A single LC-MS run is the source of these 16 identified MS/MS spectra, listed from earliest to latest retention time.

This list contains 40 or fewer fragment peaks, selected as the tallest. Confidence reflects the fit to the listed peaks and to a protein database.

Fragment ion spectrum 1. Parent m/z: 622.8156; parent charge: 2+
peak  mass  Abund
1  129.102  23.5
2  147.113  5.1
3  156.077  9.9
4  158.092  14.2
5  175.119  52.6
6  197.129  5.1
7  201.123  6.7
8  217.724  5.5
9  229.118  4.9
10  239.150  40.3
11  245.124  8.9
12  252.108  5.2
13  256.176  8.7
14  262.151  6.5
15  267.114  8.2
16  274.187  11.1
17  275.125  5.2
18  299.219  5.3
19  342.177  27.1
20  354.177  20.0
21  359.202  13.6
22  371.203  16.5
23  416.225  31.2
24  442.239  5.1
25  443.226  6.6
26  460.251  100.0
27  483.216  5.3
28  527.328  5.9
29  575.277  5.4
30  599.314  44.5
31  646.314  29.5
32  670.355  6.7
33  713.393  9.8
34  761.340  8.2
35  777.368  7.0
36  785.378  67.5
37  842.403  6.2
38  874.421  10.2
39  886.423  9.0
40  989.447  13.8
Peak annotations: y4 (460.251); b7 (785.378); y1 (175.119); b5 (599.314); b2-NH3 (239.150); y6 (646.314); y3-NH3 (342.177); b3-NH3 (354.177); b3 (371.203); y1-NH3 (158.092); y9 (989.447); y3 (359.202); y8 (874.421); b8 (886.423); y2-NH3 (245.124); b2 (256.176); y7 (761.340); b6 (670.355); internal DI-CO (201.123); y4-NH3 (443.226); y2 (262.151); y5 (575.277); y4-H2O (442.239); internal DI (229.118)
Putative IDs:
1. VRDIDADTPSR | confident, 99%
Modified residues: none

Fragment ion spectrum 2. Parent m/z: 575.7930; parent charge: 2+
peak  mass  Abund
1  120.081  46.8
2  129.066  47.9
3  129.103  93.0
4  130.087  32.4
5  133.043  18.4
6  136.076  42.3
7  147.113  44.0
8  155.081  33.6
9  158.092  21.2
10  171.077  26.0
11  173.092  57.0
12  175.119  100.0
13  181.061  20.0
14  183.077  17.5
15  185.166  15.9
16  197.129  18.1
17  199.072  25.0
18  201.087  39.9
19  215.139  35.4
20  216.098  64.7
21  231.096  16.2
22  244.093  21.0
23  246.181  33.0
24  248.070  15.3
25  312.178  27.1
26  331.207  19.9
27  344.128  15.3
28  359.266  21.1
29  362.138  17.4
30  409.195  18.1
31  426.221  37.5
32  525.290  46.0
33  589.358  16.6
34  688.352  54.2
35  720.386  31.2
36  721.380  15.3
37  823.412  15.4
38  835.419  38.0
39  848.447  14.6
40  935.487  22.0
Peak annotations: y1-H2O (129.103); b2 (216.098); y1 (147.113); y2 (246.181); y1-NH3 (130.087); b2-NH3 (199.072); y9 (935.487); y3 (359.266); internal MTE (362.138); y5 (589.358); internal MTE-H2O (344.128)
Putative IDs:
1. TNSGAMTEIVK | confident, 99%
Modified residues: none
Probably co-isolated: EAAESC[+57.0215]DQFYVNHR/3 at m/z 575.91, with y1 (175.119); b2 (201.087); y2 (312.178); y3 (426.221); y4 (525.290); y5 (688.352); y6 (835.419)

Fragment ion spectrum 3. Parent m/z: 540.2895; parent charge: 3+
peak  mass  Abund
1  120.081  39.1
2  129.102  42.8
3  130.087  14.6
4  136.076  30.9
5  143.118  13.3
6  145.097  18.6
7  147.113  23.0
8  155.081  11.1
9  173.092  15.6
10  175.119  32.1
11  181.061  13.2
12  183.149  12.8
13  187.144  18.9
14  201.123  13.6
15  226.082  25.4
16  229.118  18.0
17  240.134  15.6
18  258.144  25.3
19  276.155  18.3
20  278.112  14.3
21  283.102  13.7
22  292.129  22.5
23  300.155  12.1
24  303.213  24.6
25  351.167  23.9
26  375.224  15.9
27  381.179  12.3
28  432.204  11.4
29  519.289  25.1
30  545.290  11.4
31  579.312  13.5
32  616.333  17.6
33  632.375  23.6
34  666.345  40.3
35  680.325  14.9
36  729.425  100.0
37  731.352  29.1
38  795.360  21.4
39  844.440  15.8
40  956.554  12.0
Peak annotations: y6 (729.425); y1 (175.119); imm(Y) (136.076); b3 (258.144); y4 (519.289); y2 (303.213); y5 (632.375); b3-H2O (240.134); a2 (143.118); y8 (956.554)
Putative IDs:
1. IGSQNYNLPLSEKR | confident, 99%
Modified residues: none

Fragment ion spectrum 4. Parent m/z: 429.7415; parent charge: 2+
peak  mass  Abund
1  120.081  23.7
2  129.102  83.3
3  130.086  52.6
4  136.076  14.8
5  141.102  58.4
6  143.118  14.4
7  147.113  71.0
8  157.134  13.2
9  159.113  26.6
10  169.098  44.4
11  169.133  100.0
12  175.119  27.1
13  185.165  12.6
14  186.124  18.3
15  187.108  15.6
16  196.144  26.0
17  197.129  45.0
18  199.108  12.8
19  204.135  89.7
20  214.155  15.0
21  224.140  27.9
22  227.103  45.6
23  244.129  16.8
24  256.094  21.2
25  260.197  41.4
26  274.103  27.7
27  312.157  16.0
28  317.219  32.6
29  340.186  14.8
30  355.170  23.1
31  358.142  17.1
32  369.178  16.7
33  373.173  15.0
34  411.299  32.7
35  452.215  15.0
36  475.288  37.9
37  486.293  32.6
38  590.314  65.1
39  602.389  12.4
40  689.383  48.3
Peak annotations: y1-H2O (129.102); y1 (147.113); y1-NH3 (130.086); y2 (260.197); y4 (486.293); b2-H2O (224.140); a2 (214.155)
Putative IDs:
1. QLMPEIK | fairly confident, 95%
Modified residues: none

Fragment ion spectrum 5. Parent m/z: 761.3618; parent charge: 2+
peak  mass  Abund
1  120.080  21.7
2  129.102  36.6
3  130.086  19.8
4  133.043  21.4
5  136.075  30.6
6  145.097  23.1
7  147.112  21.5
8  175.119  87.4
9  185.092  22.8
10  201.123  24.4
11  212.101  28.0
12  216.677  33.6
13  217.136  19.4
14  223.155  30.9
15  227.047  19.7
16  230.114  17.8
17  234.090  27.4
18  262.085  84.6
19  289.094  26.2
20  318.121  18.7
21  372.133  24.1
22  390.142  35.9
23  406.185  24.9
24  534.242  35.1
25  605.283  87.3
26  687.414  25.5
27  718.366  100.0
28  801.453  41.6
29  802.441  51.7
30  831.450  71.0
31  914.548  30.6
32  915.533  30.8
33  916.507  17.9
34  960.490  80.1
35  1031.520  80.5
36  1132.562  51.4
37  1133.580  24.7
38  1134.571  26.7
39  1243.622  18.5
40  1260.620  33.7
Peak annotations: y6 (718.366); y1 (175.119); y5 (605.283); b2 (262.085); y9 (1031.520); y8 (960.490); y7 (831.450); y10 (1132.562); b3 (390.142); y4 (534.242); y11 (1260.620); internal QT-H2O (212.101); a2 (234.090); internal C[+57.0215]Q (289.094); y3 (406.185); b3-H2O (372.133); imm(C(cam)) (133.043); y2-NH3 (318.121); y11-NH3 (1243.622); internal QT (230.114)
Putative IDs:
1. TC[+57.0215]QTAEIIAQAC[+57.0215]R | confident, 99%
Modified residues: carbamidomethylation on C2 and carbamidomethylation on C12

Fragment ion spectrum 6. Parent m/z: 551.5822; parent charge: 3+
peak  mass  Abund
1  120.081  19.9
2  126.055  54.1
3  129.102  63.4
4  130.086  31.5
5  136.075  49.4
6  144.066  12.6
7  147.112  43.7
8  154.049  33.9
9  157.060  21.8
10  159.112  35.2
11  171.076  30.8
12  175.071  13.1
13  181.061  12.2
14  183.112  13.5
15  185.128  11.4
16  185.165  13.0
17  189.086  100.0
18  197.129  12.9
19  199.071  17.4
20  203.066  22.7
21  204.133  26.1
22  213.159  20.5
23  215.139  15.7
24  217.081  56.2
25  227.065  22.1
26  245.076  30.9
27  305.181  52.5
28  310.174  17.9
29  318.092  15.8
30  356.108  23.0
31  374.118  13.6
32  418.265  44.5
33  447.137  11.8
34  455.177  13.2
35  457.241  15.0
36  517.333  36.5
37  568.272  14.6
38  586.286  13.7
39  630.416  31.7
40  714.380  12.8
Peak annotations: a2 (189.086); y1-H2O (129.102); b2 (217.081); imm(Y) (136.075); y1 (147.112); y1-NH3 (130.086); imm(F) (120.081); y2 (310.174); b2-H2O (199.071); internal SDD (318.092); y3 (457.241); y4-H2O (568.272); y4 (586.286); y5 (714.380); internal SDDE (447.137)
Putative IDs:
1. SEISDDEYKEFYK | confident, 99%
Modified residues: none
Probably co-isolated: EDEVIVLTGK/2 at m/z 551.80, with y2 (204.133); b2 (245.076); y3 (305.181); b3 (374.118); y4 (418.265); y5 (517.333); y6 (630.416)

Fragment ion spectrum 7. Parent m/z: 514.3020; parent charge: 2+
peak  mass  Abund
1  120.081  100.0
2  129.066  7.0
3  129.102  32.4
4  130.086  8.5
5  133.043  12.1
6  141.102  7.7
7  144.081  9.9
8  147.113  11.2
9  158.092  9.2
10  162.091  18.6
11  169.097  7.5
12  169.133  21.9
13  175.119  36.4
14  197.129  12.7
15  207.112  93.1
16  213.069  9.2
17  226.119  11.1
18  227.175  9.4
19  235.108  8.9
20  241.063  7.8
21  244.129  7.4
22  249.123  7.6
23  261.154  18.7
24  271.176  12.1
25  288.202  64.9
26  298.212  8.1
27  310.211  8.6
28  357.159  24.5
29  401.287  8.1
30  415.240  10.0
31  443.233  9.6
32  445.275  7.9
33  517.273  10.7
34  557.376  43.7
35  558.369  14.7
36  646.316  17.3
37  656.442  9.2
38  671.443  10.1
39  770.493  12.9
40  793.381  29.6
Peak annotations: y1-H2O (129.102); b3 (357.159); y2 (261.154); y5 (558.369); a1 (133.043); y5-NH3++ (271.176); y1 (147.113); y6 (671.443); y1-NH3 (130.086); y4 (445.275); y2-NH3 (244.129)
Putative IDs:
1. C[+57.0215]PVLLAINK | confident, 99%
Modified residues: carbamidomethylation on C1

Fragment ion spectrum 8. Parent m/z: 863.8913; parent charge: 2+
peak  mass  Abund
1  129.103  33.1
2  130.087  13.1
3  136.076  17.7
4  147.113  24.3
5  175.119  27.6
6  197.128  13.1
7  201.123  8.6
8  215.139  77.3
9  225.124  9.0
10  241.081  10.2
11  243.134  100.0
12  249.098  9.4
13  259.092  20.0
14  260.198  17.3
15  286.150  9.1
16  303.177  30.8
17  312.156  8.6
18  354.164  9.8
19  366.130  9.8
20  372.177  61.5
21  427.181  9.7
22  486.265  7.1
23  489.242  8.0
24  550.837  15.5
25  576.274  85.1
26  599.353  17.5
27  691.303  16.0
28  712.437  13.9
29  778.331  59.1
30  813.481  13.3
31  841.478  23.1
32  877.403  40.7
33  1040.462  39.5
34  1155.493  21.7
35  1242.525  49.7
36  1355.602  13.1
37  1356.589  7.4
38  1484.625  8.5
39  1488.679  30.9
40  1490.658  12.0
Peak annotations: b2 (243.134); y5 (576.274); a2 (215.139); b3 (372.177); y7 (778.331); y11 (1242.525); y8 (877.403); y9 (1040.462); y2 (303.177); y1 (175.119); y10 (1155.493); internal EE (259.092); imm(Y) (136.076); y6 (691.303); y12 (1355.602); internal EE-H2O (241.081); b3-H2O (354.164); internal SDY (366.130); y2-NH3 (286.150); b2-H2O (225.124); internal LS (201.123); y4 (489.242)
Putative IDs:
1. IEELSDYVSDSGEQR | confident, 99%
Modified residues: none

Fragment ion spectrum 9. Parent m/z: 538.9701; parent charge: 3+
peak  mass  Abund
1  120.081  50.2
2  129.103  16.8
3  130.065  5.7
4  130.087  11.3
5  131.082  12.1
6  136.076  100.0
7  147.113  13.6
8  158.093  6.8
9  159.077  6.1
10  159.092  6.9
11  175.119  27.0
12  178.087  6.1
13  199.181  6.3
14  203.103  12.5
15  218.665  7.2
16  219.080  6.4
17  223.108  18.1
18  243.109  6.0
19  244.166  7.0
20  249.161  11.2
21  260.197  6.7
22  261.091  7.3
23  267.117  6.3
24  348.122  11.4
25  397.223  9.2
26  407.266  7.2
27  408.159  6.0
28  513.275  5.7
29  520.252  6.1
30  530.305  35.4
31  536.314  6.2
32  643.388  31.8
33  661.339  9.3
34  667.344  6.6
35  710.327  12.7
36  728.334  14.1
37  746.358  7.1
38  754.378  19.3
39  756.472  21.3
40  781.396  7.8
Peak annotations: imm(Y) (136.076); y4 (530.305); y5 (643.388); y1 (175.119); y6 (756.472); b7-H2O (728.334); a2 (249.161); y1-NH3 (158.093); internal NQ (243.109); y4-NH3 (513.275)
Putative IDs:
1. LYHGSSTILLNQLR | fairly confident, 90%
Modified residues: none

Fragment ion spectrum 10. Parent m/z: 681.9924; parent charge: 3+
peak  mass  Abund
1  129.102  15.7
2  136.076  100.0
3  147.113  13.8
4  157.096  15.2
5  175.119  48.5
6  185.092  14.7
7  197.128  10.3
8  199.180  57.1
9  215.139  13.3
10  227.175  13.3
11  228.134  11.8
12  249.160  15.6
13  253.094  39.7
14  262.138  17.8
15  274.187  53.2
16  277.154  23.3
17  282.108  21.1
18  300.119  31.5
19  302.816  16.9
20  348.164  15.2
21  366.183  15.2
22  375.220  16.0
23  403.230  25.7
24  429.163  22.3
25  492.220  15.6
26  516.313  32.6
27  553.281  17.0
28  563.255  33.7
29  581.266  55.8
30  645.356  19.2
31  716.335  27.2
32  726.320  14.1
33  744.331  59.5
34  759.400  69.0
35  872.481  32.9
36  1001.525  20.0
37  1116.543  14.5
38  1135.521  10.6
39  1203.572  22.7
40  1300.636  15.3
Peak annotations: imm(Y) (136.076); y6 (759.400); b7 (744.331); b6 (581.266); y2 (274.187); y1 (175.119); b2 (253.094); b6-H2O (563.255); y7 (872.481); y4 (516.313); internal PSD (300.119); a7 (716.335); y3 (403.230); y10 (1203.572); internal PSDE (429.163); internal PSD-H2O (282.108); y8 (1001.525); y5 (645.356); b5-H2O (492.220); y11 (1300.636); b3-H2O (348.164); internal PS-CO (157.096); internal PS (185.092); y9 (1116.543); b7-H2O (726.320); internal LN (228.134)
Putative IDs:
1. HDIGSAYPSDELNEIEVR | confident, 99%
Modified residues: none

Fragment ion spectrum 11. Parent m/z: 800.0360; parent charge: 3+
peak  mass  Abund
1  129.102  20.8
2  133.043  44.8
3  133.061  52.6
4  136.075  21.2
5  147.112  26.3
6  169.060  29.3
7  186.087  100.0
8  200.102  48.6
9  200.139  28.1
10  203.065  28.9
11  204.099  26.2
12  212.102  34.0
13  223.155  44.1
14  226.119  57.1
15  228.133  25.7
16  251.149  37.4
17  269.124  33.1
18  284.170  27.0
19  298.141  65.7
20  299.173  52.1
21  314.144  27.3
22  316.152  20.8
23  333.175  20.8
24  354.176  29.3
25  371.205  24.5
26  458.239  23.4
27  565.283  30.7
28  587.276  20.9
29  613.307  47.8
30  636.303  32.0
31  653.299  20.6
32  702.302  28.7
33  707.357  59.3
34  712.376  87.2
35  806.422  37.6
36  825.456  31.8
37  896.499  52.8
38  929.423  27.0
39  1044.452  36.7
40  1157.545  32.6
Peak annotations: b3-H2O (298.141); imm(C(cam)) (133.043); y9 (1044.452); y10 (1157.545); y3-NH3 (354.176); b2 (203.065); y6 (702.302); internal QQG (314.144); y2 (284.170); y8 (929.423); y1 (147.112); y3 (371.205); y4 (458.239); y5 (587.276); b3 (316.152); y1-H2O (129.102); internal PQQGQN (653.299)
Putative IDs:
1. DSIC[+57.0215]PQQGQNLLDNLDESSHK | confident, 99%
Modified residues: carbamidomethylation on C4
Probably co-isolated: HIYAQVIAPNGSETLVAASTTEK/3 at m/z 800.75, with b2 (251.149); y5 (565.283); b5 (613.307); y7 (707.357); b6 (712.376); y8 (806.422); b7 (825.456); b8 (896.499)

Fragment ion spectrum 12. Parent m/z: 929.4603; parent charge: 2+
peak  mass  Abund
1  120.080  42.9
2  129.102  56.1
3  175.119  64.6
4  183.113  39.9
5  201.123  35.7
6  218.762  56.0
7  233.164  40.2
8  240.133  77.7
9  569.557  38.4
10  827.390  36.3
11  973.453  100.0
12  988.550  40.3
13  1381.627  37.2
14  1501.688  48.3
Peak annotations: y8 (973.453); b3-H2O (240.133); y1 (175.119); y13 (1501.688); imm(F) (120.080); b2-H2O (183.113); b2 (201.123)
Putative IDs:
1. VTGVGETQLFGTQYAMR | fairly confident, 90%
Modified residues: none

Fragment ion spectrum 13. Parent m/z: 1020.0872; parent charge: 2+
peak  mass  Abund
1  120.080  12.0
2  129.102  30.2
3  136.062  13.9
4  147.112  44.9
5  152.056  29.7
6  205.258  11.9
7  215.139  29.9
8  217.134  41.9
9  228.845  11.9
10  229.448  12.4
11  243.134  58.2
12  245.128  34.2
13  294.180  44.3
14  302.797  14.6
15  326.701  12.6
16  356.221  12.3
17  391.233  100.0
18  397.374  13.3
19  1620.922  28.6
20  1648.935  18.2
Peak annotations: y3 (391.233); b2 (243.134); y1 (147.112); y2 (294.180); internal PF-CO (217.134); internal PF (245.128); y1-H2O (129.102); a2 (215.139); b16 (1648.935); b3 (356.221); imm(F) (120.080)
Putative IDs:
1. IEITQGVNTARPIGVVPFK | fairly confident, 90%
Modified residues: none

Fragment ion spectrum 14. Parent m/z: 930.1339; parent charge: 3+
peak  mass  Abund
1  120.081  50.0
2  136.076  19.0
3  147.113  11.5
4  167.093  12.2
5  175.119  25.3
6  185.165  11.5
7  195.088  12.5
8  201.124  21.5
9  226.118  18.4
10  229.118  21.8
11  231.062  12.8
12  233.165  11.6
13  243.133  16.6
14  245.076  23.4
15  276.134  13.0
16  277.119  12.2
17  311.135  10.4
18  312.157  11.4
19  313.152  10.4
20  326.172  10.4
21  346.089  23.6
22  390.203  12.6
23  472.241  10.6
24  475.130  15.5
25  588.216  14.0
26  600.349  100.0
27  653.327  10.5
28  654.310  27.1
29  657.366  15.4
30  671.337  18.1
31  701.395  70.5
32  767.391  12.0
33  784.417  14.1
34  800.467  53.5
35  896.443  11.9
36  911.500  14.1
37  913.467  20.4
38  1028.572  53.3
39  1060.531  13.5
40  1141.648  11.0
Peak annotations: y5 (600.349); y6 (701.395); y7 (800.467); y9 (1028.572); imm(F) (120.081); b6-NH3 (654.310); y1 (175.119); internal DDD (346.089); internal DE (245.076); internal ID (229.118); internal VT (201.124); b8 (913.467); internal PQ (226.118); b6 (671.337); internal LE (243.133); internal DDDE (475.130); b7 (784.417); y8-H2O (911.500); b9 (1060.531); internal DD (231.062); internal LEF (390.203); internal EF (277.119); b7-NH3 (767.391); b8-NH3 (896.443); y10 (1141.648); b4 (472.241); b6-H2O (653.327); internal PQS (313.152); b3-NH3 (326.172)
Putative IDs:
1. QTLEQALEFIDDDELVEVTPQSIR | fairly confident, 90%
Modified residues: none

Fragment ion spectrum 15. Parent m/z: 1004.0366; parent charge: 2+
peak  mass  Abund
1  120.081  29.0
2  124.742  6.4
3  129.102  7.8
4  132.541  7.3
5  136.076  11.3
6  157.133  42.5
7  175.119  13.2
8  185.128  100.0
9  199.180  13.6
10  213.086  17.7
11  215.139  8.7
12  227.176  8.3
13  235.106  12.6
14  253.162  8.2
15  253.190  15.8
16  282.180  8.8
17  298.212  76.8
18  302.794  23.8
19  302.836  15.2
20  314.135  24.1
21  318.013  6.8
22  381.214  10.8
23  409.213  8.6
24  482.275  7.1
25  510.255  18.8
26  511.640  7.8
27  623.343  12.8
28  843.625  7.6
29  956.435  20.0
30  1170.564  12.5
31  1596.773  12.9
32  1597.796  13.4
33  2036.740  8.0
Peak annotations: b2 (185.128); b3 (298.212); a2 (157.133); imm(F) (120.081); internal PDT (314.135); y8 (956.435); y4 (510.255); internal PD (213.086); internal LI-CO (199.180); y14 (1596.773); y5 (623.343); internal SF (235.106); y10 (1170.564); y3 (381.214); internal TL (215.139); internal LI (227.176); y1-H2O (129.102)
Putative IDs:
1. ALIIPDTLTLSDMLESFK | fairly confident, 90%
Modified residues: none

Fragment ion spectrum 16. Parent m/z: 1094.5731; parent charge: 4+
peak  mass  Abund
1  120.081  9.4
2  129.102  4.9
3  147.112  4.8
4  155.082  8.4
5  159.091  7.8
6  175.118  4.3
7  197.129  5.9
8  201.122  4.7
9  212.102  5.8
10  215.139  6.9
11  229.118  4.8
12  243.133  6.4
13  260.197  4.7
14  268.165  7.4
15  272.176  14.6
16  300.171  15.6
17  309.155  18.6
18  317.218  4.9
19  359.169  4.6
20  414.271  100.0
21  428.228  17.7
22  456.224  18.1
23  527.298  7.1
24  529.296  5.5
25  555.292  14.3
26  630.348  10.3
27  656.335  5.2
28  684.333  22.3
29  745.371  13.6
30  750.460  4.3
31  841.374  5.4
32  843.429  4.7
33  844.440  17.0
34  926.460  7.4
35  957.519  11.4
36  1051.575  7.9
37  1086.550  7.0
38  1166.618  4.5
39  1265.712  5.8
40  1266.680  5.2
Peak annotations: y4 (414.271); internal PPNFVE (684.333); internal PPN (309.155); internal PPNF (456.224); y8 (844.440); b2 (300.171); a2 (272.176); internal PPNFV (555.292); y7 (745.371); y9 (957.519); y6 (630.348); imm(F) (120.081); internal PG (155.082); imm(W) (159.091); internal PGL (268.165); y10 (1086.550); internal TL (215.139); internal EL (243.133); internal VP (197.129); internal PN (212.102); y5 (529.296); b5 (656.335); y1-H2O (129.102); y3 (317.218); y1 (147.112); internal ID (229.118); internal VT (201.122); y2 (260.197); internal PNF (359.169)
Putative IDs:
1. WLIDQAEC[+57.0215]IVTLWDNRPIAVVPPNFVELEIVDTDPGLK | fairly confident, 90%
Modified residues: carbamidomethylation on C8

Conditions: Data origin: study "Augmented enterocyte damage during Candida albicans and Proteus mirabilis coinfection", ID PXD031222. The study's record names Candida albicans and Proteus mirabilis HI4320. Sample details: strain: HI4320; medium: KBM cell culture medium; treatment: none (unconditioned medium); time: 5 h. The peptides come from proteins digested with trypsin. Acquisition instrument: Q Exactive HF.